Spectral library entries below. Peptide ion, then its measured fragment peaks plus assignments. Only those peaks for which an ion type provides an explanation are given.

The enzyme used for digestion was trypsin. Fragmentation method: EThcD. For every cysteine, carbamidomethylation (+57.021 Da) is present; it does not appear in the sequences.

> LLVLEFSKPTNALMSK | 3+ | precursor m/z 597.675
213.159	10	internal LV
219.133	11	z(2)+H
227.175	29	b(2)
326.243	15	b(3)
456.354	35	c(4)
462.250	10	z(4)
533.287	18	z(5)
585.396	31	c(5)
647.329	22	z(6)
676.846	10	y(12) 2+
725.380	28	z(13) 2+
725.881	29	z(13) 2+ isotope
732.464	25	c(6)
733.389	21	y(13) 2+
774.913	10	z(14) 2+
782.923	58	y(14) 2+
819.496	52	c(7)
831.462	100	c(15) 2+
973.525	50	z(9)
1060.557	28	z(10)
1145.690	38	c(10)
1207.623	35	z(11)
1259.733	29	c(11)
1330.770	26	c(12)
1336.666	40	z(12)
1443.850	18	c(13)
1450.756	10	z(13)+H
1661.922	11	c(15)
1662.919	20	z(15)+H
Est. probability: 99%

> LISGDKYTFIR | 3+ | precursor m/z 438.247
159.100	1	z(1)
199.180	22	a(2)
227.175	28	b(2)
272.184	2	z(2)
288.203	2	y(2)
314.207	2	b(3)
388.255	13	c(4)
419.253	9	z(3)
432.243	13	prec-H2O 3+
435.271	2	y(3)
500.267	3	y(8) 2+
503.282	16	c(5)
520.300	9	z(4)
535.773	3	z(9) 2+
536.318	2	y(4)
543.782	100	y(9) 2+
592.315	1	z(10) 2+
600.324	6	y(10) 2+
683.363	15	z(5)
699.381	1	y(5)
794.440	12	c(7)
811.458	16	z(6)
895.487	16	c(8)
926.484	19	z(7)
983.506	3	z(8)
984.511	3	z(8)+H
1042.555	3	c(9)
1070.537	8	z(9)
1155.639	19	c(10)
Est. probability: 99%

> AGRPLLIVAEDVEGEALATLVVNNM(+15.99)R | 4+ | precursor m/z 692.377
399.246	28	c(4)
410.773	69	b(8) 2+
446.292	81	b(9) 2+
510.813	58	b(10) 2+
534.221	45	z(4)
550.240	47	y(4)
617.861	40	b(12) 2+
649.307	42	y(5)
682.383	71	b(13) 2+
687.876	36	prec-H2O 4+
702.369	77	y(13) 2+
748.374	46	y(6)
758.880	85	z(14) 2+
766.889	63	y(14) 2+
767.391	95	y(14) 2+ isotope
783.927	28	c(15) 2+
816.426	39	y(15) 2+
865.924	39	z(16) 2+
866.433	64	z(16) 2+ isotope
873.937	85	y(16) 2+
874.804	52	z(24) 3+
875.141	100	z(24) 3+ isotope
930.448	27	z(17) 2+
938.460	94	y(17) 2+
1023.509	39	y(19) 2+
1037.648	76	c(10)
1117.641	93	c(22) 2+
1251.736	58	c(12)
1252.743	71	c(12) isotope
1567.847	29	y(15)-CH4SO
Est. probability: 99%

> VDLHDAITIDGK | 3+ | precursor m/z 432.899
187.107	13	a(2)
204.134	22	y(2)
215.102	14	b(2)
267.150	22	y(5) 2+
300.191	73	a(3)
382.700	17	b(7) 2+
387.187	21	internal TIDG
424.219	66	b(8)-H2O 2+
426.894	23	prec-H2O 3+
482.272	100	c(4)
517.274	39	z(5)
533.292	60	y(5)
541.795	31	y(10) 2+
547.279	12	b(10) 2+
591.300	14	z(11) 2+
597.299	36	c(5)
599.309	47	y(11) 2+
668.335	18	c(6)
701.395	30	z(7)
764.393	13	b(7)
781.420	45	c(7)
816.422	66	z(8)
832.441	12	y(8)
882.467	20	c(8)
953.480	37	z(9)
995.551	47	c(9)
1066.564	41	z(10)
1167.599	68	c(11)
Est. probability: 99%

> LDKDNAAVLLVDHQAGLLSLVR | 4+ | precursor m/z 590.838
175.119	9	y(1)
237.655	8	y(4) 2+
246.145	9	c(2)
274.187	13	y(2)
294.197	16	y(5) 2+
374.239	19	c(3)
387.271	19	y(3)
414.216	10	b(8) 2+
458.285	16	z(4)
470.758	17	b(9) 2+
474.303	73	y(4)
489.266	14	c(4)
527.301	17	b(10) 2+
554.292	11	b(16) 3+
571.368	12	z(5)
576.835	8	b(11) 2+
586.335	20	prec-H2O 4+
586.586	27	prec-NH3 4+
586.836	25	prec-NH3 4+ isotope
587.387	29	y(5)
603.308	10	c(5)
604.839	9	y(11) 2+
629.682	65	b(18) 3+
654.375	32	y(12) 2+
658.693	23	b(19) 3+
702.907	18	z(13) 2+
710.916	31	y(13) 2+
744.412	25	z(21) 3+
759.451	10	z(14) 2+
767.455	21	y(14) 2+
810.938	13	c(15) 2+
812.511	13	z(8)
827.424	8	b(8)
830.935	28	b(16) 2+
844.450	10	c(8)
844.501	10	z(16) 2+
880.021	8	z(17) 2+
880.523	12	z(17) 2+ isotope
887.477	55	b(17) 2+
895.990	27	c(17) 2+
937.041	18	z(18) 2+
952.532	73	c(18) 2+
957.534	17	c(9)
994.555	25	z(19) 2+
1058.601	29	z(20) 2+
1102.124	100	c(21) 2+
1116.115	16	z(21) 2+
Est. probability: 99%